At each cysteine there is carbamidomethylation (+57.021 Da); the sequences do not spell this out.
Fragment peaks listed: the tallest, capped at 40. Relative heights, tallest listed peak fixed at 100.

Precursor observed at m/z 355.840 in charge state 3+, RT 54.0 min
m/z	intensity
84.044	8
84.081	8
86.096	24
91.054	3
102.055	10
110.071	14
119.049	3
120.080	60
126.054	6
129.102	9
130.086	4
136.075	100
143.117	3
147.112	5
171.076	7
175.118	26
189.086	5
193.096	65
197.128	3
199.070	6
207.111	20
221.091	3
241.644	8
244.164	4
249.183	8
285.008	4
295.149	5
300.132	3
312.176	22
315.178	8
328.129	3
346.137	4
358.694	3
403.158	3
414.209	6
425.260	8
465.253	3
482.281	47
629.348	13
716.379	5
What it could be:
1) GYESFGLHR - 99%
Modifications: none
Chemical formula: C48H68N14O14
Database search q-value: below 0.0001
Protein match: 1,4-alpha-glucan branching enzyme (MEDL_23370, A0A8S3RKR2)
Species: Mytilus edulis
Precursor neutral mass: 1064.498 Da
Residues the ladder does not order: G1-Y2
Ion assignments: immonium E-H2O 84.044; immonium L/I 86.096; immonium E 102.055; immonium H 110.071; immonium F 120.080; immonium Y 136.075; y1 175.118; a2 193.096; b2 221.091; y4(2+) 241.644; y2-NH3 295.149; y2 312.176; y5(2+) 315.178; y6(2+) 358.694; y7-H2O(2+) 414.209; y3 425.260; y4-NH3 465.253; y4 482.281; y5 629.348; y6 716.379

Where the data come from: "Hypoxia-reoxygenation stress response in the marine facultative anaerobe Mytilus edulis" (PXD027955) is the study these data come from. The sample analysed here came from Mytilus edulis. Sample details: material: digestive gland mitochondria; extract: phosphoprotein enrichment; treatment: hypoxia-reoxygenation (10 min anoxia, 15 min reoxygenation). Digestion protease: trypsin. Data were collected on Q Exactive.